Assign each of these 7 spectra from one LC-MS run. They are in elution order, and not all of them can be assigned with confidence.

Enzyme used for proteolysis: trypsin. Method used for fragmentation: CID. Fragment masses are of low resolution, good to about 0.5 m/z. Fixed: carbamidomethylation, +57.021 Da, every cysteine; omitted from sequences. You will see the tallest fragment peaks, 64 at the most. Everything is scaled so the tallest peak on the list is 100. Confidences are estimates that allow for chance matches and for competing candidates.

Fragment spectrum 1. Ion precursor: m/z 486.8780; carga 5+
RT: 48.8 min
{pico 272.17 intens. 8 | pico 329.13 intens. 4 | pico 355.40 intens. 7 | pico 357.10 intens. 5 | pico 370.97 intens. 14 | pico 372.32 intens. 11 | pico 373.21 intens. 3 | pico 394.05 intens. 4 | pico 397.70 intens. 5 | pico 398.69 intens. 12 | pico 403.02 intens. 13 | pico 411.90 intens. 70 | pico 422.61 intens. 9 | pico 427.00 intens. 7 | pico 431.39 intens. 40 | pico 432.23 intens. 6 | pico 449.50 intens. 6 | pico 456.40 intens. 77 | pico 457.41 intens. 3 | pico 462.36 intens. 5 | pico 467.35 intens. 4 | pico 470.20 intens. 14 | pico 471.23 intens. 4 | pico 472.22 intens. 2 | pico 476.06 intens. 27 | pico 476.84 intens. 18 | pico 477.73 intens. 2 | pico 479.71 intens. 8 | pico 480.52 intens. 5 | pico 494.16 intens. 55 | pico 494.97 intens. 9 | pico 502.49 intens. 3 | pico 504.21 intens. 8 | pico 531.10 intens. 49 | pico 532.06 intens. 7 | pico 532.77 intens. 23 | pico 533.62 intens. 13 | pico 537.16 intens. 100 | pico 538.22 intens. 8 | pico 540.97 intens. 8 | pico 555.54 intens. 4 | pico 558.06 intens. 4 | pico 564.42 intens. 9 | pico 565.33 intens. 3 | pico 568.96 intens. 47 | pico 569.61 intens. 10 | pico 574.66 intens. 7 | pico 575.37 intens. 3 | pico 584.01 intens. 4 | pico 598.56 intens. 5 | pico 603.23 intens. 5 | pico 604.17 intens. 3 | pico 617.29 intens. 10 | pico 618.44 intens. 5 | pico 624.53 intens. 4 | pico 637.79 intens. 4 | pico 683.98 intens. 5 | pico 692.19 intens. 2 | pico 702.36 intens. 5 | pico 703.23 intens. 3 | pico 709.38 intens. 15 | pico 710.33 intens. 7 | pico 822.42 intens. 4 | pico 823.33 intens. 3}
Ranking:
#1 GTLRPLAIELTRPPGN[Deamidated]GKPQWK	0.75
Observed mass: 2429.354 Da
Annotation:
y6 2+ 372.32
y11 3+ 422.61
y12 3+ +T 456.40
y13 3+ +L 494.16
y14 3+ +E 537.16
b3 +GTL 272.17
b7 709.38
b8 +I 822.42
b8 2+ 411.90
b10 2+ +EL 532.77
b7 iso1 710.33
b8 iso1 823.33

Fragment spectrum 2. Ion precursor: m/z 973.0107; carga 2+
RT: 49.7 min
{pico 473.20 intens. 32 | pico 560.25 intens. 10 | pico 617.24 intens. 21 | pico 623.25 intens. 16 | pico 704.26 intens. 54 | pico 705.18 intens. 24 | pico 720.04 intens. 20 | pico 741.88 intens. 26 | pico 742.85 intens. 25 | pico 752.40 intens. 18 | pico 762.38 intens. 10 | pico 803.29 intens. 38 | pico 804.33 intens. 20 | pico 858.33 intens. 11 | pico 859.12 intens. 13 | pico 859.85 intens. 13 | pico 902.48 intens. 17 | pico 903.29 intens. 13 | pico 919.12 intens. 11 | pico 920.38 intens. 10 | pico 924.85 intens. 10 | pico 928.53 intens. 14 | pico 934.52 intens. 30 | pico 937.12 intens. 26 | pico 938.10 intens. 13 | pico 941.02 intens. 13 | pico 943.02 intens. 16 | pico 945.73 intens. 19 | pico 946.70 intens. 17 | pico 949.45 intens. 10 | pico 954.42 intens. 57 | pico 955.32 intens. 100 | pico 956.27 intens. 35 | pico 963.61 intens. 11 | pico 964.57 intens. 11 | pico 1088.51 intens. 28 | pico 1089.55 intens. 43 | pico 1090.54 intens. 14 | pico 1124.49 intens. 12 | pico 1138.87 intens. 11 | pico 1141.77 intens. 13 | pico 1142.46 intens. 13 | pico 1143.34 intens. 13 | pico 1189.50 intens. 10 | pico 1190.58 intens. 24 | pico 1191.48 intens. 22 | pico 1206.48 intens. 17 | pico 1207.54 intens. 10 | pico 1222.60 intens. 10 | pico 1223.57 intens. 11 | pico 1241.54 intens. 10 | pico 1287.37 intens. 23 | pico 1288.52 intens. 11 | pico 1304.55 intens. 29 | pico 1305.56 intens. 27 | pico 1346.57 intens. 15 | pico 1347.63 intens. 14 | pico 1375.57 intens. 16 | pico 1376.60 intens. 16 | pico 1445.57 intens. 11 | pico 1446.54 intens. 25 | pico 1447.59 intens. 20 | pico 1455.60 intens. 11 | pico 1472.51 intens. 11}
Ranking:
#1 VQASIAAN[Deamidated]TWVVSGSPQTK	0.75
Observed mass: 1944.007 Da
Annotation:
y4 473.20
y5 +S 560.25
y6 +G 617.24
y7 +S 704.26
y8 +V 803.29
y9 +V 902.48
y10 +W 1088.51
y11 +T 1189.50
y12 +N[Deamidated] 1304.55
y13 +A 1375.57
y14 +A 1446.54
b11 1142.46
b12 +V 1241.54
b7-H2O 623.25
b11-H2O 1124.49
b12-H2O 1223.57
b15-NH3 1455.60
y7 iso1 705.18
y8 iso1 804.33
y12 iso1 1305.56
y13 iso1 1376.60
y14 iso1 1447.59

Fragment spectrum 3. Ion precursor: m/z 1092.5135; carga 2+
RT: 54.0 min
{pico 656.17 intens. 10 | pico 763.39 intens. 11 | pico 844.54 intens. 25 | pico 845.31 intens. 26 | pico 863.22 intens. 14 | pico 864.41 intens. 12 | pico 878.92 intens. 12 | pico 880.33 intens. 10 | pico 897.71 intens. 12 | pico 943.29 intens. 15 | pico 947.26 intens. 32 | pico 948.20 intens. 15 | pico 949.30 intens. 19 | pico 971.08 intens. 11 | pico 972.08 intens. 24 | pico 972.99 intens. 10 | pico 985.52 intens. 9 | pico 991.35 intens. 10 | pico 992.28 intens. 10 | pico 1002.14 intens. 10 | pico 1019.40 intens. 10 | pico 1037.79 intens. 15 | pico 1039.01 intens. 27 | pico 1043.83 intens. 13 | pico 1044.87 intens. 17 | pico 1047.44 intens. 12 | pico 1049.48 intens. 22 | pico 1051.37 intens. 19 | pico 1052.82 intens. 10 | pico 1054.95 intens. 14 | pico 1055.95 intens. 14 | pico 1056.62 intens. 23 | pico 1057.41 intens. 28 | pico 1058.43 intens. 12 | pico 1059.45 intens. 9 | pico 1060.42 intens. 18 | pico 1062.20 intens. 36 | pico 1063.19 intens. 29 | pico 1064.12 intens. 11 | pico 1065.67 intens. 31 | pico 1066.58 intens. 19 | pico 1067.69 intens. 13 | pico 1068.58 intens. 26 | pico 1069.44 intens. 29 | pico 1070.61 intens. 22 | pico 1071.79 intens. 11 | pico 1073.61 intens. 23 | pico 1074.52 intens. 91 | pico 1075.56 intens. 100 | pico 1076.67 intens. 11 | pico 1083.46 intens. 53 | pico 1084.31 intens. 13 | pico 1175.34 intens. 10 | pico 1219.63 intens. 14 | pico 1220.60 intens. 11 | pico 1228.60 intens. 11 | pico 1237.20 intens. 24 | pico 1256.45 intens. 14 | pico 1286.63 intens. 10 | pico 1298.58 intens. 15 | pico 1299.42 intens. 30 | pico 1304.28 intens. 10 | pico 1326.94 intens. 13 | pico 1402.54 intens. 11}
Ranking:
#1 QIHLSSDVQIDSGFSAYCR isolated at M+1	0.90
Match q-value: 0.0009 | Observed mass: 2183.012 Da (M+1 peak)
Annotation:
y5 656.17
y8 +SGF 947.26
y9 +D 1062.20
y10 +I 1175.34
y12 +VQ 1402.54
b8 880.33
b7-H2O 763.39
b11-NH3 1219.63
parent-H2O 2+ 1083.46
y8 iso1 948.20
y9 iso1 1063.19
b11-NH3 iso1 1220.60

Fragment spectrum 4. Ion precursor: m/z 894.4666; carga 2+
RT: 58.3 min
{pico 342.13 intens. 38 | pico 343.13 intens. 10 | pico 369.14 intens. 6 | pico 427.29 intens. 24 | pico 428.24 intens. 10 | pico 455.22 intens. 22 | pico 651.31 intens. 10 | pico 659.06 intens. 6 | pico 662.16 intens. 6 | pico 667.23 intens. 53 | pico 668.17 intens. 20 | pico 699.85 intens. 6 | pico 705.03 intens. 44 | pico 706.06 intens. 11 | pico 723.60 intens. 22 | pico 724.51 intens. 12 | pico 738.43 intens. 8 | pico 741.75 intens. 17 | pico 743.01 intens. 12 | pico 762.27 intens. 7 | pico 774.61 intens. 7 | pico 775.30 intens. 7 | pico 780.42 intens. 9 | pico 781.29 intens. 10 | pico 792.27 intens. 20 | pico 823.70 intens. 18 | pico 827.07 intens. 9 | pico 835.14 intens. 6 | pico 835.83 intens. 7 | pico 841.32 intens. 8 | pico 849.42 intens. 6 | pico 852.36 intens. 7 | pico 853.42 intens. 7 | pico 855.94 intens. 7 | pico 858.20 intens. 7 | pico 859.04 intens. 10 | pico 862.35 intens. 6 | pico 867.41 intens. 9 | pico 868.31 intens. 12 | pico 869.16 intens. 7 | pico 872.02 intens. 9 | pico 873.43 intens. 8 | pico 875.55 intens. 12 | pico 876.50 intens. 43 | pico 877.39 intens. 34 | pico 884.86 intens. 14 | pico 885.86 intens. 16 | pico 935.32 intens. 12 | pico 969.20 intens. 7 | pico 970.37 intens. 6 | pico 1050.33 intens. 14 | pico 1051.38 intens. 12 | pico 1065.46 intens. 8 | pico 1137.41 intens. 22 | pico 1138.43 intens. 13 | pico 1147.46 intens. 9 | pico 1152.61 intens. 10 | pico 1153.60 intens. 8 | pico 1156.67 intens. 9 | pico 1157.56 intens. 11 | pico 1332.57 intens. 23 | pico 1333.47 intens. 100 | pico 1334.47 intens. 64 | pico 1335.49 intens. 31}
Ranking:
#1 LIDIPVSN[Deamidated]CLNSNISK	0.99
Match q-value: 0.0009 | Observed mass: 1786.919 Da
Annotation:
y6 662.16
y7 +L 775.30
y8 +C 935.32
y9 +N[Deamidated] 1050.33
y10 +S 1137.41
y12 +PV 1333.47
y12 2+ 667.23
y14 2+ +DI 781.29
b3 +LID 342.13
b4 +I 455.22
b6 +PV 651.31
b7 +S 738.43
y9 iso1 1051.38
y10 iso1 1138.43
y12 iso1 1334.47

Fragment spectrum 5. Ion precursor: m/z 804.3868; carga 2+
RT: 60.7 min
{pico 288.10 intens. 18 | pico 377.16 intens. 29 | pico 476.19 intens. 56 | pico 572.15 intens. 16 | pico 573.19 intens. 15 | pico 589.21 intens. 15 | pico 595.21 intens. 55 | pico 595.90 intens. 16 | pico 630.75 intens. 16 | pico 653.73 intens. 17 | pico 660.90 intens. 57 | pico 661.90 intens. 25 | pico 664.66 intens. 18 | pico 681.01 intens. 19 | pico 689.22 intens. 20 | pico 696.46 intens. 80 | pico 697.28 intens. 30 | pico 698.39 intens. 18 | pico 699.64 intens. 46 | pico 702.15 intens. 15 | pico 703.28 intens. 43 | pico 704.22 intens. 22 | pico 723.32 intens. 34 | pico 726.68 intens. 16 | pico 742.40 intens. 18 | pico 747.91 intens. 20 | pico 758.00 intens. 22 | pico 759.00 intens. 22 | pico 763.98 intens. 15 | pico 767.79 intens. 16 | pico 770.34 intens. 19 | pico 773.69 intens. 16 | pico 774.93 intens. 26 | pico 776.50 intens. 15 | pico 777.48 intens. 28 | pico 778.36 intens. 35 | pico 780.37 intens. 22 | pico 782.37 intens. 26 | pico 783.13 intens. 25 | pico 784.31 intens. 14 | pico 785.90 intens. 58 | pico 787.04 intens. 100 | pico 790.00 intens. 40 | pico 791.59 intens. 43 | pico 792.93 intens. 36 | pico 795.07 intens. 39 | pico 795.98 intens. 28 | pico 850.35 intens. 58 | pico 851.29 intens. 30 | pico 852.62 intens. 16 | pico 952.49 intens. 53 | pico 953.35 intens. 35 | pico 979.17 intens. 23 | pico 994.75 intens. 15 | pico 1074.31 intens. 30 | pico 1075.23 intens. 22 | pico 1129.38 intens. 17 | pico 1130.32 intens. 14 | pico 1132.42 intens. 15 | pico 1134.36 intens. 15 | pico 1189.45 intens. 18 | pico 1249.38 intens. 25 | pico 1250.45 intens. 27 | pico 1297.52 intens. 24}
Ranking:
#1 SEAAN[Deamidated]GNIFNIVSDR	0.95
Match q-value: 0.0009 | Observed mass: 1606.759 Da
Annotation:
y3 +SDR 377.16
y4 +V 476.19
y5 +I 589.21
y6 +N 703.28
y7 +F 850.35
y10 +GNI 1134.36
y11 +N[Deamidated] 1249.38
y12 2+ +A 660.90
y13 2+ +A 696.46
b3 +SEA 288.10
b11 1132.42
parent-H2O 2+ 795.07
y6 iso1 704.22
y7 iso1 851.29

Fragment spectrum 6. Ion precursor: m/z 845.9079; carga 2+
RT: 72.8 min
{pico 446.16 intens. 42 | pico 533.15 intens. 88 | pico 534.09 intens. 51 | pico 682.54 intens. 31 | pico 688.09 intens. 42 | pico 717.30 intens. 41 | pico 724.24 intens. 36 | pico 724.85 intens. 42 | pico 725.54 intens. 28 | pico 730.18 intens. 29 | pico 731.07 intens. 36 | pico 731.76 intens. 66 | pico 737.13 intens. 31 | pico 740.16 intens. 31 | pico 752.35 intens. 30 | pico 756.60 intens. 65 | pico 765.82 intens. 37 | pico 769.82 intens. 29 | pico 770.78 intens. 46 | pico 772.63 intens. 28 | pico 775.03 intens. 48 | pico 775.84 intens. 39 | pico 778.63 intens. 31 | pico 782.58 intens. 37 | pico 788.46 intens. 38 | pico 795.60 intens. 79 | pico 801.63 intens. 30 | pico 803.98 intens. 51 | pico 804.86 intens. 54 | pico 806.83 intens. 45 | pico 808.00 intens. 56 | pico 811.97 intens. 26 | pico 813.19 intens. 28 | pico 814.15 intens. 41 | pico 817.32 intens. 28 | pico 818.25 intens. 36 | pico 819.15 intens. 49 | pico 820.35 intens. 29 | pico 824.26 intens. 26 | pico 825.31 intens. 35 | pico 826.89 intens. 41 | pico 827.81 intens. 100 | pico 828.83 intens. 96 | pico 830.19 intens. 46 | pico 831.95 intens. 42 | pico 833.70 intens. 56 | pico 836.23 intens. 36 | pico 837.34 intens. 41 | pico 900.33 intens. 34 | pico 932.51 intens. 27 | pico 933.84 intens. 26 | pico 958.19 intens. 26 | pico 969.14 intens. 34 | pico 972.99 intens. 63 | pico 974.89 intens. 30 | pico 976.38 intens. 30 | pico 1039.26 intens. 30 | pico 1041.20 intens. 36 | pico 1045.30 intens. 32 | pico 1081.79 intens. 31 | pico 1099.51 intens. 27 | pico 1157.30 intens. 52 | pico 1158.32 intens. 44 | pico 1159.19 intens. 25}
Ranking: unidentified
Observed mass: 1689.801 Da

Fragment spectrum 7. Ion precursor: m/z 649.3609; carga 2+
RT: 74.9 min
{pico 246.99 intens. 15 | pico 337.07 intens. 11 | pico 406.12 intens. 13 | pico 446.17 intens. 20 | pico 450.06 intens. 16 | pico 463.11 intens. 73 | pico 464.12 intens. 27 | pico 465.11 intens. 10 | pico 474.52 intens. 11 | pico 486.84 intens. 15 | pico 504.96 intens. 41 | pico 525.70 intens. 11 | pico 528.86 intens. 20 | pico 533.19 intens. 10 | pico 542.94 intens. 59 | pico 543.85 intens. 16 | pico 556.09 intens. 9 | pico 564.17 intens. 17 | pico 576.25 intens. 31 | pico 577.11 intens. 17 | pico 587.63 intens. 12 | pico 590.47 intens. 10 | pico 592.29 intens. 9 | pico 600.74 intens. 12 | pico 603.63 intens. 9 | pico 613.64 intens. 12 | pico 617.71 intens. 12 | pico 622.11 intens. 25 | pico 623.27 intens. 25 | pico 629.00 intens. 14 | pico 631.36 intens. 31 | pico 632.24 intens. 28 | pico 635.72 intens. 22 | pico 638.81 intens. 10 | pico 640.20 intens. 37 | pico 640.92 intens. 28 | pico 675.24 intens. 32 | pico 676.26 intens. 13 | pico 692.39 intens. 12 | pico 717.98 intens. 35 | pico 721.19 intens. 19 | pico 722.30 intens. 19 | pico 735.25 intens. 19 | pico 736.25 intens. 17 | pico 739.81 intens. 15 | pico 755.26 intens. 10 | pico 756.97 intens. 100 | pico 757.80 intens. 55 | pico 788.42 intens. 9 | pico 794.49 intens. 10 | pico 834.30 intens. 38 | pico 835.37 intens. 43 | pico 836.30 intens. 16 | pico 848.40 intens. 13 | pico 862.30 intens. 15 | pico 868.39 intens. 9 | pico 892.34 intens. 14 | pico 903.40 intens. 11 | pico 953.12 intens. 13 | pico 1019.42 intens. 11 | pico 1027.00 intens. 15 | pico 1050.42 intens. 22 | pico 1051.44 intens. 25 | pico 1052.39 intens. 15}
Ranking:
#1 VFFDIVIGQMK isolated at M+1	0.90
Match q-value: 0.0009 | Observed mass: 1296.707 Da (M+1 peak)
Annotation:
y3 +QMK 406.12
y4 +G 463.11
y5 +I 576.25
y6 +V 675.24
y7 +I 788.42
y8 +D 903.40
y9 +F 1050.42
y9 2+ 525.70
b2 +VF 246.99
b5 +FDI 622.11
b6 +V 721.19
b7 +I 834.30
b9 +GQ 1019.42
parent-H2O 2+ 640.20
y4 iso1 464.12
y6 iso1 676.26